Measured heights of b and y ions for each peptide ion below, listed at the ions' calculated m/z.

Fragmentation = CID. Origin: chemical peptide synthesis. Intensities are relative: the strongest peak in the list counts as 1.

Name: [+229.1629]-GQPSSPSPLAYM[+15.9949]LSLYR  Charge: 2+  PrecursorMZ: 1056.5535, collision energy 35
- 415.250 1.000 <b2>
- 686.367 0.667 <b5>
- 870.452 0.333 <b7>
- 1151.626 0.333 <b10>
- 1426.740 0.333 <y12>
- 1697.857 0.667 <y15>

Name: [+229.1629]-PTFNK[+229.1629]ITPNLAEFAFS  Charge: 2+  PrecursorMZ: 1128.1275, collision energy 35
- 736.437 0.159 <b9++>
- 792.979 0.318 <b10++>
- 828.498 0.386 <b11++>
- 893.019 1.000 <b12++>
- 995.483 0.068 <y9>
- 1046.640 0.091 <b5>
- 1096.531 0.068 <y10>
- 1159.724 0.136 <b6>
- 1260.772 0.227 <b7>

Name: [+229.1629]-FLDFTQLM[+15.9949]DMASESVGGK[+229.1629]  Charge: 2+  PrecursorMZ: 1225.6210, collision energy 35
- 376.276 0.072 <y1>
- 377.239 0.082 <b1>
- 433.297 0.072 <y2>
- 490.319 0.567 <y3>
- 589.387 0.113 <y4>
- 605.350 0.959 <b3>
- 676.419 0.299 <y5>
- 678.820 0.052 <y11++>
- 752.418 0.186 <b4>
- 805.462 0.113 <y6>
- 853.466 0.227 <b5>
- 892.494 0.351 <y7>
- 963.531 0.299 <y8>
- 981.524 0.299 <b6>
- 1037.505 0.041 <y17++>
- 1094.571 1.000 <y9>
- 1209.598 0.309 <y10>
- 1356.671 0.392 <b9>
- 1469.718 0.082 <y12>
- 1487.711 0.093 <b10>
- 1558.748 0.031 <b11>
- 1597.776 0.062 <y13>
- 1698.824 0.082 <y14>
- 1774.823 0.010 <b13>
- 1845.892 0.113 <y15>
- 1861.855 0.021 <b14>
- 1960.919 0.052 <y16>

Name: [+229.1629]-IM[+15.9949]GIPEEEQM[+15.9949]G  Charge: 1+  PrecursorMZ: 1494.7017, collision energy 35
- 490.290 0.060 <b2>
- 547.311 0.150 <b3>
- 609.218 0.010 <y5>
- 660.395 1.000 <b4>
- 738.261 0.020 <y6>
- 757.448 0.010 <b5>
- 835.314 0.640 <y7>
- 886.491 0.200 <b6>
- 948.398 0.030 <y8>
- 1005.419 0.040 <y9>
- 1015.533 0.280 <b7>
- 1144.576 0.390 <b8>
- 1152.455 0.070 <y10>
- 1272.634 0.420 <b9>
- 1419.670 0.150 <b10>

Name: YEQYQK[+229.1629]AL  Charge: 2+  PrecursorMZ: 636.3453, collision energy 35
- 203.139 0.010 <y2>
- 293.113 0.080 <b2>
- 421.172 0.120 <b3>
- 426.263 0.010 <y5++>
- 490.292 0.260 <y6++>
- 535.279 0.700 <b6++>
- 554.814 0.050 <y7++>
- 560.397 0.240 <y3>
- 570.798 1.000 <b7++>
- 584.235 0.110 <b4>
- 688.456 0.150 <y4>
- 712.294 0.100 <b5>
- 851.519 0.190 <y5>
- 979.577 0.060 <y6>
- 1069.552 0.020 <b6>

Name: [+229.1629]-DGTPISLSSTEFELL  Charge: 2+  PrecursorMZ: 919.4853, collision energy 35
- 345.197 0.026 <b1>
- 374.229 0.026 <y3>
- 402.219 0.026 <b2>
- 503.266 0.667 <b3>
- 521.297 0.103 <y4>
- 650.340 0.539 <y5>
- 713.403 1.000 <b5>
- 751.387 0.077 <y6>
- 800.435 0.308 <b6>
- 838.419 0.231 <y7>
- 925.451 0.026 <y8>
- 1000.551 0.539 <b8>
- 1038.535 0.077 <y9>
- 1087.583 0.205 <b9>
- 1125.567 0.385 <y10>
- 1188.631 0.308 <b10>
- 1317.674 0.462 <b11>
- 1335.704 0.256 <y12>
- 1464.742 0.103 <b12>
- 1493.773 0.026 <y14>
- 1593.785 0.128 <b13>

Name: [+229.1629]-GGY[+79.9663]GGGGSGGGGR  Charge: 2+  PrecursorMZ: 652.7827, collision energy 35
- 287.192 0.020 <b1>
- 289.162 0.010 <y3>
- 344.213 0.020 <b2>
- 346.183 0.020 <y4>
- 403.205 0.040 <y5>
- 490.237 0.030 <y6>
- 547.258 0.030 <y7>
- 587.243 0.050 <b3>
- 604.280 1.000 <y8>
- 644.264 0.260 <b4>
- 661.301 0.020 <y9>
- 701.286 0.050 <b5>
- 718.323 0.020 <y10>
- 758.307 0.040 <b6>
- 815.329 0.040 <b7>
- 902.361 0.010 <b8>
- 959.382 0.020 <b9>
- 1016.404 0.030 <b10>
- 1018.374 0.020 <y12>
- 1073.425 0.020 <b11>
- 1130.447 0.050 <b12>

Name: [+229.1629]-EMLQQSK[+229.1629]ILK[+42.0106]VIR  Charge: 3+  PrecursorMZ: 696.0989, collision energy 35
- 288.203 0.070 <y2>
- 335.734 0.030 <y5++>
- 359.213 0.190 <b1>
- 387.271 0.060 <y3>
- 490.253 0.190 <b2>
- 557.377 0.240 <y4>
- 570.905 0.140 <y7++>
- 603.337 0.250 <b3>
- 614.421 0.280 <y8++>
- 652.376 0.680 <b7++>
- 670.461 0.250 <y5>
- 678.450 0.810 <y9++>
- 708.918 0.320 <b8++>
- 731.396 0.220 <b4>
- 742.480 0.200 <y10++>
- 765.460 0.620 <b9++>
- 783.545 0.160 <y6>
- 799.022 0.360 <y11++>
- 850.513 1.000 <b10++>
- 859.455 0.130 <b5>
- 864.542 0.530 <y12++>
- 900.047 0.860 <b11++>
- 946.487 0.090 <b6>
- 956.589 0.420 <b12++>
- 1140.803 0.040 <y7>
- 1227.835 0.050 <y8>
- 1303.744 0.010 <b7>
- 1355.894 0.020 <y9>
- 1483.952 0.020 <y10>
- 1529.913 0.020 <b9>

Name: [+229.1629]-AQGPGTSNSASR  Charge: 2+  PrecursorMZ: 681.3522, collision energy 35
- 262.151 0.037 <y2>
- 301.207 0.463 <b1>
- 333.188 0.019 <y3>
- 361.675 0.037 <y7++>
- 420.220 0.093 <y4>
- 429.266 0.704 <b2>
- 438.712 0.037 <y9++>
- 467.223 0.037 <y10++>
- 486.287 0.574 <b3>
- 531.252 0.056 <y11++>
- 534.263 0.093 <y5>
- 583.340 0.074 <b4>
- 621.295 0.167 <y6>
- 640.362 0.333 <b5>
- 722.343 0.093 <y7>
- 741.409 0.333 <b6>
- 779.364 0.093 <y8>
- 828.441 0.148 <b7>
- 876.417 0.556 <y9>
- 933.438 1.000 <y10>
- 942.484 0.204 <b8>
- 1029.516 0.130 <b9>
- 1061.497 0.500 <y11>
- 1100.553 0.222 <b10>
- 1187.585 0.352 <b11>

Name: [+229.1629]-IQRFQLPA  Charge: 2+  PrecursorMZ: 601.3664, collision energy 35
- 187.108 0.210 <y2>
- 300.192 0.050 <y3>
- 343.254 0.130 <b1>
- 366.214 0.020 <y6++>
- 387.745 0.060 <b4++>
- 428.250 0.010 <y4>
- 430.243 0.010 <y7++>
- 451.774 0.930 <b5++>
- 471.313 0.090 <b2>
- 508.316 1.000 <b6++>
- 556.843 0.500 <b7++>
- 627.414 0.060 <b3>
- 731.420 0.050 <y6>
- 774.482 0.040 <b4>
- 859.478 0.240 <y7>
- 902.541 0.180 <b5>
- 1015.625 0.440 <b6>